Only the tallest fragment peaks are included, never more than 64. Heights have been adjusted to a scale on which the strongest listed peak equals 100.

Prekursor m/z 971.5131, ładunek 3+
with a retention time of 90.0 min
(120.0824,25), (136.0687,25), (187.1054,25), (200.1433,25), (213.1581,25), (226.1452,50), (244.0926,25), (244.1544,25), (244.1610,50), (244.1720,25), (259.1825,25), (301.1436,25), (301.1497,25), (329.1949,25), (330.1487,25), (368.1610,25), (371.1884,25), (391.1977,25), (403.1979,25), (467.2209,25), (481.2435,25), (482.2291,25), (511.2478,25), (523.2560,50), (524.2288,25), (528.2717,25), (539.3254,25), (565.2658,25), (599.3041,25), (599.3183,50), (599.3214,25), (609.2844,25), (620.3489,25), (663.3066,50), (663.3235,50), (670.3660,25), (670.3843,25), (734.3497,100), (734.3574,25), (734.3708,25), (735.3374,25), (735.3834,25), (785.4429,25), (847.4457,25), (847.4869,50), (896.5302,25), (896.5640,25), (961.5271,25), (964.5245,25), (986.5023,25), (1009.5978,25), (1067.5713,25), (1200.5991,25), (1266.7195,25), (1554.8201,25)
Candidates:
#1 SVNVQGATTGAVQQQLEQLILAGQSM(ox)PK | 90%
Modifications: oxidation on M26; Formula: C123H210N36O43S; Calculated mass: 2911.5073 Da; Cleavages seen: 9 of 27; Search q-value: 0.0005; Species: Chlamydomonas reinhardtii; Neutral mass: 2911.517 Da; Residues whose order the peaks leave open: S1-V2, V4-Q5, G6-A11, V12-I20, G23-S25, P27-K28
Assigned peaks: y2 at 244.16, y3 at 391.20, y6 at 663.31, y7 at 734.35, y8 at 847.45, b2 at 187.11, b3 at 301.15, b5 at 528.27, b11 at 986.50, y10-CH4SO at 1009.60, y14-NH3 at 1554.82, b5-NH3 at 511.25, QLE internal at 371.19

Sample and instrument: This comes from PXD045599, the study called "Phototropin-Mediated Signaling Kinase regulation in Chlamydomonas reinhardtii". The sample comes from Chlamydomonas reinhardtii. Phosphoproteomics of Chlamydomonas reinhardtii wild type and phototropin mutant cells to find kinases in the phototropin signaling pathway. Cells were dark acclimated and then exposed to blue light. The digesting enzyme was trypsin. The measurements were made on TripleTOF 5600.